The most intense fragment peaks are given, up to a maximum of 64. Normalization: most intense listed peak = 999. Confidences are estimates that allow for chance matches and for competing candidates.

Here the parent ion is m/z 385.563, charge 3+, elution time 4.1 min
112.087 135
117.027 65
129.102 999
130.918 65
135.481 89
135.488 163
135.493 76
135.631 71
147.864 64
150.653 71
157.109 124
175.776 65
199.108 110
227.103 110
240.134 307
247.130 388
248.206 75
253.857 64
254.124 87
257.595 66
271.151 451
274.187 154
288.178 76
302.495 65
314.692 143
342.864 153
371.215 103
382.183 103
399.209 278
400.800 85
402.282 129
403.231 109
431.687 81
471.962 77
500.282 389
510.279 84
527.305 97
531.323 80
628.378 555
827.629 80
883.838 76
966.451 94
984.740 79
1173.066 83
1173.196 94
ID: RNQKPEVRK (confident)
Modifications: none; Formula: C48H87N19O14; Explained intensity: 47%; Bond coverage: 5 of 8; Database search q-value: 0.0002; Protein's organism: Mus musculus; Precursor neutral mass: 1153.667 Da
Ions assigned: y1-H2O+ 129.10; y5+ 628.38; b2+ 271.15; b3+ 399.21; y5++ 314.69; Imm-R-NH3 112.09; y3+ 402.28; a3+ 371.22; b3-NH3+ 382.18; b4+ 527.31; b2-NH3+ 254.12; b4-NH3+ 510.28; y4+ 531.32

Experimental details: This sample is of Mus musculus origin. Conditions of this sample: fraction: SAX fraction pH 11. Proteolysis was carried out with trypsin. Fragmentation was done with HCD.